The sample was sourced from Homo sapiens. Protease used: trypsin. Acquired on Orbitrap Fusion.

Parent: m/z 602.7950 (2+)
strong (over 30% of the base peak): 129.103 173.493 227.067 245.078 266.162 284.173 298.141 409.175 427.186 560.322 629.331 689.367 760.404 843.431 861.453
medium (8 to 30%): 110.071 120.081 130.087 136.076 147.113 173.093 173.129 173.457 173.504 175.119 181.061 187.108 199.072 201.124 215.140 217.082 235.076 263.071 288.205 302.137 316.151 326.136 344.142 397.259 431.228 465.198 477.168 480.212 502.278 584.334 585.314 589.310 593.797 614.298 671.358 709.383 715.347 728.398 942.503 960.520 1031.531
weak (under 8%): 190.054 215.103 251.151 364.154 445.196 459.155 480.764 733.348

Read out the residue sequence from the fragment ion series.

Neutral precursor mass: 1203.575 Da, from m/z 602.7950 at charge 2+.

y ladder from the C-terminus, baseline water + proton = 19.018:
y1 147.113: +128.095 = K
y2 284.173: +137.060 = H
y3 397.259: +113.086 = L/I
y4 560.322: +163.063 = Y
y5 689.367: +129.045 = E
y6 760.404: +71.037 = A
y7 861.453: +101.049 = T
y8 960.520: +99.067 = V
MH+ minus the last y ion: 244.06 = a gap that fits D + E (order open)

Beginning at a proton (1.007), read the b ions from the N-terminus:
b2 245.078: +244.071 = a gap that fits D + E, or M(+15.99) + P (order open)
b3 344.142: +99.064 = V
b4 445.196: +101.054 = T

From these steps alone: (244.071 Da)VTAEYLHK. Any L could be I.

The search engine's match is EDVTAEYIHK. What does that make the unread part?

244.071 Da is ED, whose residues add up to 244.070.
Total: 1203.577 Da calculated, 1203.575 Da from the precursor.

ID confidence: 99%
Identified fragments: 861.453 y7 | 760.404 y6 | 245.078 b2 | 284.173 y2 | 689.367 y5 | 843.431 y7-H2O | 560.322 y4 | 227.067 b2-H2O | 427.186 b4-H2O | 266.162 y2-H2O | 129.103 y1-H2O | 147.113 y1 | 201.124 internal VT | 110.071 imm H | 942.503 y8-H2O | 960.520 y8 | 397.259 y3 | 130.087 y1-NH3 | 326.136 b3-H2O | 217.082 a2 | 431.228 y7 2+ | 671.358 y5-H2O | 173.129 internal VT-CO | 344.142 b3 | 136.076 imm Y | 173.093 internal TA | 593.797 parent-H2O 2+ | 187.108 internal DV-CO | 302.137 internal TAE | 316.151 a3 | 465.198 internal TAEY | 445.196 b4 | 215.103 internal DV | 480.764 y8 2+ | 364.154 internal AEY | 251.151 internal IH